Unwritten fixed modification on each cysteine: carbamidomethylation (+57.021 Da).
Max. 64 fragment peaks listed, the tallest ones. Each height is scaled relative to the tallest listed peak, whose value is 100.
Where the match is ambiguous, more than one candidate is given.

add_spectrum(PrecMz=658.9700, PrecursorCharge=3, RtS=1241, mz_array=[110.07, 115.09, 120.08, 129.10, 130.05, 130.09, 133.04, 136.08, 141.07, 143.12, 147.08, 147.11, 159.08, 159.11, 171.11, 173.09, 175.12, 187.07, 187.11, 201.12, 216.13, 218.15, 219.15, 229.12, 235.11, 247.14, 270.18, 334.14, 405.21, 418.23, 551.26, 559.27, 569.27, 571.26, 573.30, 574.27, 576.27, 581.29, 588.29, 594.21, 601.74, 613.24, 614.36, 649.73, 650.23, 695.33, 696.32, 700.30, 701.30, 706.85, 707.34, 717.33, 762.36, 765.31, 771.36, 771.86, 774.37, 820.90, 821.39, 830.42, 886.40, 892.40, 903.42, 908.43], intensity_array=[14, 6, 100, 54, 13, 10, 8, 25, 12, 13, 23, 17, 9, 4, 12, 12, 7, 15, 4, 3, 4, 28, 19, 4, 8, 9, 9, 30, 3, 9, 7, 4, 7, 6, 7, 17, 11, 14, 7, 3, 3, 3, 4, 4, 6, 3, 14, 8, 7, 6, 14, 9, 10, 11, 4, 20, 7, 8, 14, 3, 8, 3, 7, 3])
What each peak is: {"147.11": "y1", "218.15": "y2", "418.23": "y4", "581.29": "y5", "696.32": "y6", "707.34": "y12²⁺", "771.86": "y13²⁺", "821.39": "y14²⁺", "187.07": "b2", "334.14": "b3", "892.40": "b8", "129.10": "y1-H2O", "130.09": "y1-NH3", "201.12": "y2-NH3", "886.40": "y15-NH3²⁺", "159.08": "a2", "216.13": "SK internal", "219.15": "FV-CO internal", "229.12": "VE internal", "235.11": "YA internal", "247.14": "FV internal", "120.08": "imm. F", "133.04": "imm. C(cam)", "136.08": "imm. Y"}
Rank 1: ADFVESKDVCKN(deam)YAEAK 0.90
Modifications: deamidation on N12
Molecular formula: C85H131N21O31S
Error: -8.0 ppm
Stretches of unproven order: A1-D2, S6-D8, V9-K11, A14-E15

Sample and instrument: The biological material was derived from Homo sapiens. Recorded for this sample: material: urine; clinical group: healthy; extract: protein fraction (ultrafiltration retentate, digested); fraction: fraction 6; method: LC-MS/MS, Q Exactive. Fragmentation type: HCD.